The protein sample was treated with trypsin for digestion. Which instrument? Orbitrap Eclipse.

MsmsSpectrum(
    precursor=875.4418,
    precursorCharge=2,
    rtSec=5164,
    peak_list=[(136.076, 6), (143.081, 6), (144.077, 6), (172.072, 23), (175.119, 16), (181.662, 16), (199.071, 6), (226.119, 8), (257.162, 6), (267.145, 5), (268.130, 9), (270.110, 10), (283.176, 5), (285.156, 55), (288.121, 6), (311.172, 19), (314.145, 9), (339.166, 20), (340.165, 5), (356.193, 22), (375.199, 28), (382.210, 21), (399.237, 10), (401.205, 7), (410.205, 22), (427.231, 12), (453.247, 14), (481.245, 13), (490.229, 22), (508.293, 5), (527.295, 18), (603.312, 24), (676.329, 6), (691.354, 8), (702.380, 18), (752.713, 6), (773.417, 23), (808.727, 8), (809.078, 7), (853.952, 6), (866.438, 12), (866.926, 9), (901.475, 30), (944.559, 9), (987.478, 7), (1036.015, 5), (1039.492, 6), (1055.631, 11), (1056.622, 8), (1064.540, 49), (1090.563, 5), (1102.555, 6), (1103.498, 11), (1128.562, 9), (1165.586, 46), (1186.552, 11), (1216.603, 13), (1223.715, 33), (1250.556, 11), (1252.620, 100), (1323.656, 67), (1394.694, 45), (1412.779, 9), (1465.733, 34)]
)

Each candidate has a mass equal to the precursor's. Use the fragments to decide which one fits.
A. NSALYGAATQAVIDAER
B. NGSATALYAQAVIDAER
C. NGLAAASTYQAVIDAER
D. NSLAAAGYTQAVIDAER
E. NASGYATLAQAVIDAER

C, NGLAAASTYQAVIDAER. b and y ions matched: 7 for A, 8 for B, 17 for C, 8 for D and 7 for E.

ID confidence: 99%
Fragment matches: immonium Y 136.076 | internal-AA 143.081 | a2 144.077 | b2 172.072 | y1 175.119 | a3 257.162 | b3-H2O 267.145 | b3-NH3 268.130 | b3 285.156 | b4-NH3 339.166 | b4 356.193 | y3 375.199 | a5 399.237 | b5-NH3 410.205 | b5 427.231 | b6-NH3 481.245 | y4 490.229 | y5 603.312 | y6 702.380 | y7 773.417 | p-H2O²⁺ 866.438 | p-NH3²⁺ 866.926 | y8 901.475 | y9 1064.540 | y10 1165.586 | y11 1252.620 | y12 1323.656 | y13 1394.694 | y14 1465.733